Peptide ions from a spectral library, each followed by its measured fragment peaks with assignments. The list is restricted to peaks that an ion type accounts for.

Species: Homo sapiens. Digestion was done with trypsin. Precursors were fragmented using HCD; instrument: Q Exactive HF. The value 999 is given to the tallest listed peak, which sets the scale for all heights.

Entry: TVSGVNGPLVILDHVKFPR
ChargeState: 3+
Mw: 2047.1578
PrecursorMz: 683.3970
MZ: [110.072, 120.081, 173.129, 175.120, 201.123, 226.118, 244.130, 272.172, 327.166, 419.241, 717.435, 745.948, 746.449, 783.463, 802.976, 803.471, 898.481, 924.528, 1011.583, 1124.654]
i: [185, 860, 999, 176, 312, 80, 84, 101, 74, 87, 135, 164, 170, 125, 150, 182, 116, 258, 155, 228]
ann: ["imm(H)", "imm(F)", "a_2", "y_1", "b_2", "internal VSG-H2O", "internal VSG", "y_2", "b_4-H2O", "y_3", "y_12++", "y_13++", "y_13++ iso1", "y_6", "y_14++", "y_14++ iso1", "y_7", "b_10", "y_8", "y_9"]
How sure: near certain

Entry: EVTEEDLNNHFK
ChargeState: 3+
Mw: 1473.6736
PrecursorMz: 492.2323
MZ: [102.055, 110.072, 120.081, 129.102, 130.087, 147.113, 201.124, 211.108, 229.118, 294.181, 386.708, 431.240, 444.226, 499.739, 508.743, 545.284, 564.261, 623.791, 659.327, 772.413, 887.443, 1016.477]
i: [278, 999, 539, 602, 200, 316, 621, 142, 130, 193, 121, 101, 115, 190, 145, 102, 258, 121, 216, 140, 208, 246]
ann: ["a_1", "imm(H)", "imm(F)", "y_1-H2O", "y_1-NH3", "y_1", "a_2", "b_2-H2O", "b_2", "y_2", "y_6++", "y_3", "y_7++", "y_8-H2O++", "y_8++", "y_4", "y_9-H2O++", "y_10++", "y_5", "y_6", "y_7", "y_8"]
How sure: near certain